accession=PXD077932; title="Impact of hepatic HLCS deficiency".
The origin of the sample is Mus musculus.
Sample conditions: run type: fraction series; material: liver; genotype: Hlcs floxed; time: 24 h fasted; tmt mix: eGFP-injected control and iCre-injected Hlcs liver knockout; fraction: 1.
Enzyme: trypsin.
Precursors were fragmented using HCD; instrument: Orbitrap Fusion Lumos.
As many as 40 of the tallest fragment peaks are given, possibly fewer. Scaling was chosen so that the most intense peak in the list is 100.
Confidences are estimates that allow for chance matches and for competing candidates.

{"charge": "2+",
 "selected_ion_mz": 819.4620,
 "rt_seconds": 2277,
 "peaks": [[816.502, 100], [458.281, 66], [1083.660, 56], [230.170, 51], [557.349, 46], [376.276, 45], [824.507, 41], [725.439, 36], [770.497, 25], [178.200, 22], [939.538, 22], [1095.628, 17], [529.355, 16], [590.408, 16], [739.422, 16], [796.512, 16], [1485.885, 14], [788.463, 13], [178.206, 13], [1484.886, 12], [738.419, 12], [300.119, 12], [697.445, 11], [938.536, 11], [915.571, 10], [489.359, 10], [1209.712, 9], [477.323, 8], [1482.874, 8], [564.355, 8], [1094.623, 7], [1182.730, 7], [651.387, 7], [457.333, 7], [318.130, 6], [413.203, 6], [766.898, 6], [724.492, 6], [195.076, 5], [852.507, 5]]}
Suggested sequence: ETSIIGVSLSSSTK[TMT6plex]
Assignment confidence: confident
Calculated mass: 1636.9086 Da
Intensity explained: 21%
Cleavages seen: 8 of 13
Protein match: Quinone oxidoreductase (Cryz, P47199)
Location: 265-278
Protein's organism: Mus musculus
Observed mass: 1636.909 Da
Peak identities: 230.170 intact tag; 300.119 b3-H2O; 318.130 b3; 376.276 y1; 413.203 b4-H2O; 477.323 y2; 564.355 y3; 651.387 y4; 738.419 y5; 938.536 y7; 1094.623 y9